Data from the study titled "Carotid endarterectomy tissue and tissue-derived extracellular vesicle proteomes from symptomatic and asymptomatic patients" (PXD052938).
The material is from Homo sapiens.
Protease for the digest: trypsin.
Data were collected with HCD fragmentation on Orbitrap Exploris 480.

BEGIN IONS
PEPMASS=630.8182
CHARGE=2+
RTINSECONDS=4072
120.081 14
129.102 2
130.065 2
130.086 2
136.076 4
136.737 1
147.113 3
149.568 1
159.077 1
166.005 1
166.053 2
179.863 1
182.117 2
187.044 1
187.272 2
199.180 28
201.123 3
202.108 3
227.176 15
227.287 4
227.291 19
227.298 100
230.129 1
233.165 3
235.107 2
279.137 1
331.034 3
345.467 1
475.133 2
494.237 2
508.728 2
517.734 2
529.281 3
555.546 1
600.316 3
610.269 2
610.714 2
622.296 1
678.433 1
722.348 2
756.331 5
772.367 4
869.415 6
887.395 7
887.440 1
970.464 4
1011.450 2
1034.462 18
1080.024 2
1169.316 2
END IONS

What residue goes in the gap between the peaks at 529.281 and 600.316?
Peak-to-peak difference 71.035; matches alanine (A), residue mass 71.037.

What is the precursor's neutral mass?
The value is 1259.622 Da, the product of (m/z − 1.00728) and 2.

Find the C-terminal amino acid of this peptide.
That is methionine (M).

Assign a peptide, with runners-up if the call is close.
LLFDGDAHLLM[+15.9949]
Certainty: 99%
Other contenders: none

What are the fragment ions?
120.081 is F immonium; 166.053 is y1; 199.180 is a2; 227.176 is b2; 279.137 is y2; 508.728 is y9-H2O(2+); 517.734 is y9(2+); 529.281 is y4; 600.316 is y5; 772.367 is y7; 869.415 is b8; 887.395 is y8; 970.464 is y9-CH4SO; 1034.462 is y9

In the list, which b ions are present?
b2 and b8.

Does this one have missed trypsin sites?
Missed cleavages: none.

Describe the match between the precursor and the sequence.
The error is -0.1 ppm, given a calculated m/z of 630.8183.